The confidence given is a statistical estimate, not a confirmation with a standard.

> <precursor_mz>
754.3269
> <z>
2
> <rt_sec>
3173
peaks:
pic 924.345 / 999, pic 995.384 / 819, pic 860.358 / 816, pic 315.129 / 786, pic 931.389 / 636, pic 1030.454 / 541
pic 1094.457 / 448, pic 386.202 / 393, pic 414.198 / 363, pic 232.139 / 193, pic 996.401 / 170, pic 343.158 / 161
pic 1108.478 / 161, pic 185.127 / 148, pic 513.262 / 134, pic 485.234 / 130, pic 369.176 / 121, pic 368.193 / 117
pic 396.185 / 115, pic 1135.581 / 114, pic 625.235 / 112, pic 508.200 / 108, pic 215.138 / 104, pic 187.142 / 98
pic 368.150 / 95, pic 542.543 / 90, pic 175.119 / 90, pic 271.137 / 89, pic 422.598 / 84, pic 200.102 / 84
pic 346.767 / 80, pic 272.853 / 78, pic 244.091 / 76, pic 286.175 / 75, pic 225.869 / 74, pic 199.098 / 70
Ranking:
  AGADVVAPSDMM(ox)DGR [50%]
  AGADVVAPSDM(ox)MDGR [50%]
The doubt is over which residue is modified.
Precursor neutral mass: 1506.639 Da
Fragment matches (top candidate):
mz,ion
175.119,y1
200.102,b3
232.139,y2
244.091,GAD internal
315.129,b4
343.158,GADV internal
386.202,a5
396.185,b5-H2O
414.198,b5
513.262,b6
625.235,y5
860.358,y8-CH4SO
924.345,y8
931.389,y9-CH4SO
995.384,y9
1030.454,y10-CH4SO
1094.457,y10

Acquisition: For digestion, trypsin was used. Fragment spectra were generated by HCD and measured on Q Exactive.